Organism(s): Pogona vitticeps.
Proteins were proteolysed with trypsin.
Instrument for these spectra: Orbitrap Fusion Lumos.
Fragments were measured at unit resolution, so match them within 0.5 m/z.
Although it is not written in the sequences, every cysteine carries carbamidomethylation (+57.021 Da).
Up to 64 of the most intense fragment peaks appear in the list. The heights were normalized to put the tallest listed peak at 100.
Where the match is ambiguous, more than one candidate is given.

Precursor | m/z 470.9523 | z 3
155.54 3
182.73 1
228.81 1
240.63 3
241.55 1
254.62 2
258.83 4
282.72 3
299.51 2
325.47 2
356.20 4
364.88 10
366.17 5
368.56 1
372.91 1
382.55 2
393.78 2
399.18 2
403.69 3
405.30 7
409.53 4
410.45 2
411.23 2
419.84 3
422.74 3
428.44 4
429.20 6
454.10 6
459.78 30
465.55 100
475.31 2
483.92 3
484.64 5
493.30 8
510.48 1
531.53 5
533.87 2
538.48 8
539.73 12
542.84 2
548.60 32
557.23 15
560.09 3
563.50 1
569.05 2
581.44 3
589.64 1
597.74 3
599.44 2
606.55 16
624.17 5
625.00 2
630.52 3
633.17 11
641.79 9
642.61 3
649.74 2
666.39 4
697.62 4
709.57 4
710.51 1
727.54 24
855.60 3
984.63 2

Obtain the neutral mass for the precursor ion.
1409.835 Da, found by subtracting 1.00728 from the m/z and multiplying the difference by 3.

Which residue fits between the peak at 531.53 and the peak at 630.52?
gap=98.99; residue=valine (V); residue mass=99.07

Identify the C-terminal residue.
K, lysine.

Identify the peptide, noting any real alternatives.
{"QAVQEKPVKKQK": 0.99}

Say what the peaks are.
531.53 = y4; 630.52 = y5 +V; 727.54 = y6 +P; 855.60 = y7 +K; 984.63 = y8 +E; 493.30 = y8(2+); 557.23 = y9(2+) +Q; 606.55 = y10(2+) +V; 641.79 = y11(2+) +A; 666.39 = b6-18; 633.17 = b11(2+) or y11-18(2+)

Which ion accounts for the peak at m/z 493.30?
That's y8(2+) at m/z 493.30, in other words the last 8 residues (EKPVKKQK), charge 2+.

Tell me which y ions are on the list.
y4, y5, y6, y7, y8, y9, y10 and y11.